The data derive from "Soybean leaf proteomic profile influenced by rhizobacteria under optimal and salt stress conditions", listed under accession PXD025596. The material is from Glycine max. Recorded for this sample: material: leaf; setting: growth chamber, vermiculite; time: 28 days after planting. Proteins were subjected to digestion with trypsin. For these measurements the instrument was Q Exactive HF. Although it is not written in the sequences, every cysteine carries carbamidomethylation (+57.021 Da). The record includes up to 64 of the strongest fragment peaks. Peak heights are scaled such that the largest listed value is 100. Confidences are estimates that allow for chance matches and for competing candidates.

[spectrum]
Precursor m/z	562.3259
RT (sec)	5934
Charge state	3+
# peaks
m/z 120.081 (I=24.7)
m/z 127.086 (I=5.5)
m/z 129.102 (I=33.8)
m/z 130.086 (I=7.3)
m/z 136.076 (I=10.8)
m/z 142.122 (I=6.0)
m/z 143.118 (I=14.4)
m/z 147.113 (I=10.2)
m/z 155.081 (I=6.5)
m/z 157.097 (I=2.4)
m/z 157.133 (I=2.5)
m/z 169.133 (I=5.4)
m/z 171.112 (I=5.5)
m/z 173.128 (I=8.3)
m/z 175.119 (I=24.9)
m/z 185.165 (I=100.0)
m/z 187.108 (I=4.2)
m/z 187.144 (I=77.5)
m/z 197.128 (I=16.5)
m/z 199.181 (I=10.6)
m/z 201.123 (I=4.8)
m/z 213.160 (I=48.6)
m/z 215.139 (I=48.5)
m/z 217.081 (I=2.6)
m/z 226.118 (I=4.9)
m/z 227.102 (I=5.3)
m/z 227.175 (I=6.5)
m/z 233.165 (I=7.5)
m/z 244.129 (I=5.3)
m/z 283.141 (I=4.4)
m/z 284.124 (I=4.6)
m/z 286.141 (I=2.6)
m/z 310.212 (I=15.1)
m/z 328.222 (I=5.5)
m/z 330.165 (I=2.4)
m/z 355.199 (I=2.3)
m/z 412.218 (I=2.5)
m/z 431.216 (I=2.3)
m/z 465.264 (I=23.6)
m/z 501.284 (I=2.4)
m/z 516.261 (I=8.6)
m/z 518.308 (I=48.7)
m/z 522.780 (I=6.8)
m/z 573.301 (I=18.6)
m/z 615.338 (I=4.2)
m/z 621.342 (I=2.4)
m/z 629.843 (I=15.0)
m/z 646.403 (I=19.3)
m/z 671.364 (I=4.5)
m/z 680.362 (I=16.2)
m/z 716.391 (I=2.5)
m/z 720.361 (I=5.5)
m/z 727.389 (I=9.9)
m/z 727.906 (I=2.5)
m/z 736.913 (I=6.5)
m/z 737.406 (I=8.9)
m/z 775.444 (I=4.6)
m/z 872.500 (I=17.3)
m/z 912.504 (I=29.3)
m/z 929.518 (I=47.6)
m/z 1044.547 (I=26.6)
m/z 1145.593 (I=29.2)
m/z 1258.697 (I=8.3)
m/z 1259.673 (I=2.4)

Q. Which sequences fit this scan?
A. VLLTLTDGPEKPFVR, 0.99

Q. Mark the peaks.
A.
120.081	imm(F)
127.086	int(GP-CO)
155.081	int(GP)
175.119	y1
185.165	a2
187.144	int(LT-CO)
197.128	int(LT-H2O)
199.181	int(LL-CO)
213.160	b2
215.139	int(LT)
217.081	int(TD)
227.102	int(PE)
227.175	int(LL)
284.124	int(GPE)
310.212	int(LLT-H2O)
328.222	int(LLT)
330.165	int(LTD)
355.199	int(PEK)
412.218	int(GPEK)
431.216	int(TLTD)
465.264	y8++
501.284	y4-NH3
518.308	y4
522.780	y9++
573.301	y10++
629.843	y11++
646.403	y5
671.364	y12-H2O++
680.362	y12++
727.906	y13-H2O++
736.913	y13++
775.444	y6
872.500	y7
929.518	y8
1044.547	y9
1145.593	y10

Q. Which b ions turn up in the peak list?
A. b2.